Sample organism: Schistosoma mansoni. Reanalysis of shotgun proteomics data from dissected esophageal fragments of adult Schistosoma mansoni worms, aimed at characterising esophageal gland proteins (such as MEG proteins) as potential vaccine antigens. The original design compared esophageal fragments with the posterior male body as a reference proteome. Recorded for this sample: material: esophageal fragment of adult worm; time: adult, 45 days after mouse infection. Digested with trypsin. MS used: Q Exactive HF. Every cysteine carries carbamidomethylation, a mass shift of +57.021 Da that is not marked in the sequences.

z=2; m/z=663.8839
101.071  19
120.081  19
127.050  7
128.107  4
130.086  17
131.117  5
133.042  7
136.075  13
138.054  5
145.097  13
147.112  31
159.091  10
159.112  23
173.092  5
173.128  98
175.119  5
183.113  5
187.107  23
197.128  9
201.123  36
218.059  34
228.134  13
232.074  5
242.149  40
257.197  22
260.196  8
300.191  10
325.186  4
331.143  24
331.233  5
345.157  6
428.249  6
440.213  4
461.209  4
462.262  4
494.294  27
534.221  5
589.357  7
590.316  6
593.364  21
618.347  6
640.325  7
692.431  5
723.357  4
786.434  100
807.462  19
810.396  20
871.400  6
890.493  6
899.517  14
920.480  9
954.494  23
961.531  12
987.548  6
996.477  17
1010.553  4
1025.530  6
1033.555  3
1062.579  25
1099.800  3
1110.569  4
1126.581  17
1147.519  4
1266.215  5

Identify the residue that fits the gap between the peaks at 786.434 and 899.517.
The gap is 113.083, which matches leucine or isoleucine (L/I), residue mass 113.084.

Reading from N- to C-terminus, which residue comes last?
Lysine, K.

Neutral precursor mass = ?
1325.753 Da, the result of (m/z minus 1.00728) times 2.

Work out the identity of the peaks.
y_1+ +K = 147.112, y_2+ +L = 260.196, y_5+ +QDS = 590.316, y_7+ +PV = 786.434, y_8+ +I = 899.517, b_2+ +SV = 187.107, b_3+ +L = 300.191, b_4+ +Q = 428.249, y_1-NH3+ = 130.086, y_9-NH3+ = 1010.553, a_2+ = 159.112, internal-PVQ = 325.186, internal-PVQD = 440.213, internal-PVQDSL = 640.325, immonium Q = 101.071

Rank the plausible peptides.
SVLQIPVQDSLK, probability 0.99
Probable second peptide in the scan: TVTAM[Oxidation]DVVYALK (2+, m/z 663.85): b_2+ = 201.123, y_3+ = 331.233, y_4+ = 494.294, y_5+ = 593.364, y_6+ = 692.431, y_7+ = 807.462, y_8+ = 954.494, y_9+ = 1025.530, y_10+ = 1126.581